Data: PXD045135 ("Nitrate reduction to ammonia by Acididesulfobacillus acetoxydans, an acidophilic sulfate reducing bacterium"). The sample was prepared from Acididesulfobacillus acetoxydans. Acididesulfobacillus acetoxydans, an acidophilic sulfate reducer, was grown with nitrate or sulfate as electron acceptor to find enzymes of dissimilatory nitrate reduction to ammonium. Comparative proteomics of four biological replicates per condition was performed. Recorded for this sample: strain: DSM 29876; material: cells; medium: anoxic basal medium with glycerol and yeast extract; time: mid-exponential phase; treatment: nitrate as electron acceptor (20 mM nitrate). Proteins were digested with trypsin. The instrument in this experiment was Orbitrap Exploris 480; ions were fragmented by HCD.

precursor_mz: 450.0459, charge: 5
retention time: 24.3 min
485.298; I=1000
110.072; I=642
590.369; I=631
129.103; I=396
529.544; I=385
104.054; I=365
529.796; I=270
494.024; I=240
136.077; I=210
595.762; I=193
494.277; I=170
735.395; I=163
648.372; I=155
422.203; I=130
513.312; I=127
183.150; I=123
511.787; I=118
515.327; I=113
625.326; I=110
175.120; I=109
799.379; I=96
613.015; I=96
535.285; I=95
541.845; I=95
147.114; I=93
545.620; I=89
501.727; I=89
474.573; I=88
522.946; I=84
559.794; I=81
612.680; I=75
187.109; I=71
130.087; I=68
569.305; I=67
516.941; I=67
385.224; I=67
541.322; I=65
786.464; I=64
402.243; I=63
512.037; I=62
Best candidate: MAAHLENYHPLPVTLEVRR
Confidence: 90%
Other candidates: none close
PTMs: none | Molecular formula: C100H160N30O27S | Cleavages seen: 5 of 18 | Protein: Uncharacterized protein (DEACI_4019, A0A8S0XD71) | Position in protein: 76-94 | Protein's organism: Acididesulfobacillus acetoxydans | Measured neutral mass: 2245.193 Da | Residues the ladder does not order: M1-H4, L5-H9, P12-R18
Fragment annotation:
485.298; I=1000 (y8^2+)
110.072; I=642 (imm H)
590.369; I=631 (y10^2+)
129.103; I=396 (unassigned)
529.544; I=385 (unassigned)
104.054; I=365 (imm M)
529.796; I=270 (unassigned)
494.024; I=240 (unassigned)
136.077; I=210 (imm Y)
595.762; I=193 (unassigned)
494.277; I=170 (unassigned)
735.395; I=163 (unassigned)
648.372; I=155 (unassigned)
422.203; I=130 (unassigned)
513.312; I=127 (unassigned)
183.150; I=123 (unassigned)
511.787; I=118 (unassigned)
515.327; I=113 (unassigned)
625.326; I=110 (unassigned)
175.120; I=109 (y1)
799.379; I=96 (unassigned)
613.015; I=96 (y15^3+ 13C)
535.285; I=95 (unassigned)
541.845; I=95 (y9^2+)
147.114; I=93 (unassigned)
545.620; I=89 (unassigned)
501.727; I=89 (unassigned)
474.573; I=88 (unassigned)
522.946; I=84 (unassigned)
559.794; I=81 (unassigned)
612.680; I=75 (y15^3+)
187.109; I=71 (unassigned)
130.087; I=68 (unassigned)
569.305; I=67 (unassigned)
516.941; I=67 (unassigned)
385.224; I=67 (int. EVR)
541.322; I=65 (y4-H2O)
786.464; I=64 (unassigned)
402.243; I=63 (unassigned)
512.037; I=62 (unassigned)